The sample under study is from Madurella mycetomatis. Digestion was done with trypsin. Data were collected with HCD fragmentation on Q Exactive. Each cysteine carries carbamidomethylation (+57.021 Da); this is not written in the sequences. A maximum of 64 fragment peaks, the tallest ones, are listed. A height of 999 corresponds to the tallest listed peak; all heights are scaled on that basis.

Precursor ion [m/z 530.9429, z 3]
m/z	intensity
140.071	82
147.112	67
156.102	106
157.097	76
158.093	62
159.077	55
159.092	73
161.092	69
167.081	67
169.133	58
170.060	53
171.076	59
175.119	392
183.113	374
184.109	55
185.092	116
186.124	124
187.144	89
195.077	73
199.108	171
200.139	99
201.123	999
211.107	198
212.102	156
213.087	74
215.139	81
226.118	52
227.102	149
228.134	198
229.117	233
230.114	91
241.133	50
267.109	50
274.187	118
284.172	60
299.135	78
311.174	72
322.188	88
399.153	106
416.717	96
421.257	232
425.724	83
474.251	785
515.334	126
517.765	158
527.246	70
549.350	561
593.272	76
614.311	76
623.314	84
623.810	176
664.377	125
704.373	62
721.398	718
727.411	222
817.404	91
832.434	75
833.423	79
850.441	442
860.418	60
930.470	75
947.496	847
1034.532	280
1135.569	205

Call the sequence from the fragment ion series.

The precursor has m/z 530.9429 and charge 3+, which gives a neutral mass of 1589.807 Da.

y series, C-terminal end first, starting from the mass of water plus a proton (19.018):
y1 175.119: +156.101 = R
y2 274.187: +99.068 = V
y3 421.257: +147.070 = F
y4 549.350: +128.093 = K
y5 664.377: +115.027 = D
y6 721.398: +57.021 = G
y7 850.441: +129.043 = E
y8 947.496: +97.055 = P
y9 1034.532: +87.036 = S
y10 1135.569: +101.037 = T
Last y -> MH+ (whole peptide): 455.25 = residues left unassigned

Together the steps give <gap 455.25>TSPEGDKFVR, with each open stretch written as its mass.

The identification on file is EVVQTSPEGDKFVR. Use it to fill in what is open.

The gap of 455.25 is EVVQ, calculated 455.238.
Whole peptide: calculated 1589.805 Da, measured 1589.807.

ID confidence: near certain, 99%
Explained peaks:
- y1, 175.119
- y2, 274.187
- y3, 421.257
- y4, 549.350
- y5, 664.377
- y6, 721.398
- y7, 850.441
- y7 2+, 425.724
- y8, 947.496
- y8 2+, 474.251
- y9, 1034.532
- y9 2+, 517.765
- y10, 1135.569
- b2, 229.117
- y1-NH3, 158.093
- y6-NH3, 704.373
- y7-H2O, 832.434
- y7-NH3, 833.423
- y7-H2O 2+, 416.717
- y8-NH3, 930.470
- y11-H2O 2+, 623.314
- y11-NH3 2+, 623.810
- b2-H2O, 211.107
- a2, 201.123
- internal-SP-CO, 157.097
- internal-SP-H2O, 167.081
- internal-SP, 185.092
- internal-PE-CO, 199.108
- internal-VQ-CO, 200.139
- internal-QT-H2O, 212.102
- internal-PE, 227.102
- internal-VQ, 228.134
- internal-QT, 230.114
- internal-PEGD, 399.153
- internal-PEGDK, 527.246